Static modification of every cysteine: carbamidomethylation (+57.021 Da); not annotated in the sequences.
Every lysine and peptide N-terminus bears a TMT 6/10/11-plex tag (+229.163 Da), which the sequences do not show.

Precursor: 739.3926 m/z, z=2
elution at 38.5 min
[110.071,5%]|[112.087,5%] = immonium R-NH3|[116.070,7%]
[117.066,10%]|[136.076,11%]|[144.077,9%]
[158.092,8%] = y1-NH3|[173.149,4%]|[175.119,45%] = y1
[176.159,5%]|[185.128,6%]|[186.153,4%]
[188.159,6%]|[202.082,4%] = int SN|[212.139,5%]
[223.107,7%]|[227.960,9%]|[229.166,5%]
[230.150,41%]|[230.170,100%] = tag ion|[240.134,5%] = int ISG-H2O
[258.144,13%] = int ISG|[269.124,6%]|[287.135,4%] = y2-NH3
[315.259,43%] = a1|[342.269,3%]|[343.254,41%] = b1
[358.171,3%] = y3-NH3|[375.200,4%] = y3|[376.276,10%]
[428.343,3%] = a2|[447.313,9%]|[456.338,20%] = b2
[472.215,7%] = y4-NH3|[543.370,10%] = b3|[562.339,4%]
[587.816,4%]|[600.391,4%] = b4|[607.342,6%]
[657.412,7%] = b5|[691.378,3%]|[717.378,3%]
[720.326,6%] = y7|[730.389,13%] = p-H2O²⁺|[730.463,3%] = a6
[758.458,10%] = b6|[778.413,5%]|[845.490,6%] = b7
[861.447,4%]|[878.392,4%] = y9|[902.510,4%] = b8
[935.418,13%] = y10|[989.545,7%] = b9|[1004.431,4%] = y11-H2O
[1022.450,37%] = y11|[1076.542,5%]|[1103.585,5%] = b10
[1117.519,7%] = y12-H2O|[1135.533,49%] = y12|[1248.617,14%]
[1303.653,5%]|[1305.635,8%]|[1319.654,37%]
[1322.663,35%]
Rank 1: IISGGTSGSNAER
P(correct): 99%
Modified residues: only the fixed ones | Calculated mass: 1476.7735 Da | Bonds covered: 11 of 12 | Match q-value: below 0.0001 | From protein: SAXO downstream of blistered (Sdb, A1Z9M5) | Residues: 3879-3891 | Species: Drosophila melanogaster | Order not shown by the fragments: A11-E12

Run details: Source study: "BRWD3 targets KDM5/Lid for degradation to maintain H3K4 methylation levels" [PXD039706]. Sample: Drosophila melanogaster. 18-24 h embryos lysed in NP40 buffer; anti-HA magnetic bead IP; methanol/chloroform precipitation, trypsin digestion, TMT10plex labelling, pooled; MudPIT (C18/SCX) nanoLC-MS/MS with data-dependent HCD on Orbitrap. Sample conditions: material: embryos; time: 18-24 h after egg laying; extract: anti-HA immunoprecipitation; mixed conditions: BRWD3-HA IP and Oregon-R control IP, 3 replicates each. Proteolytic enzyme: trypsin. Acquisition details: instrument Orbitrap Fusion, fragmentation HCD.